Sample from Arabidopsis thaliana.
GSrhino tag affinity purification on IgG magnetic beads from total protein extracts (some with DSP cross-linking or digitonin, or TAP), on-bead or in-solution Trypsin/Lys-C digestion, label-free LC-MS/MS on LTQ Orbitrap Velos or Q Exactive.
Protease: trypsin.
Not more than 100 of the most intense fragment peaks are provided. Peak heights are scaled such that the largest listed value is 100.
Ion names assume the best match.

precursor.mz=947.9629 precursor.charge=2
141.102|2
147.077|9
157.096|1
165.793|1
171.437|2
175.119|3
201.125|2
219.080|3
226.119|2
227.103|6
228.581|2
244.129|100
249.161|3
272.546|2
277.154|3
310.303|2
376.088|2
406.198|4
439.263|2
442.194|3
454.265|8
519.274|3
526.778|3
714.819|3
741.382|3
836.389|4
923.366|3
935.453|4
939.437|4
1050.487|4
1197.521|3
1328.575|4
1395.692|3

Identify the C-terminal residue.
That is glutamine (Q).

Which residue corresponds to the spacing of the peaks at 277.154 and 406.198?
That is a gap of 129.044, so it matches glutamate (E) (residue mass 129.043).

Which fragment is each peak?
147.077 y1 +Q, 244.129 y2 +P, 454.265 y4 +PI, 277.154 b2 +IY, 406.198 b3 +E, 519.274 b4 +L, 836.389 b7 +MDA, 935.453 b8 +V, 1050.487 b9 +D, 1328.575 b11 +DY, 226.119 y2-H2O, 227.103 y2-NH3, 249.161 a2, 939.437 parent-NH3²⁺

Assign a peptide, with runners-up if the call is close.
* IYELMDAVDDYIPIPQ [high]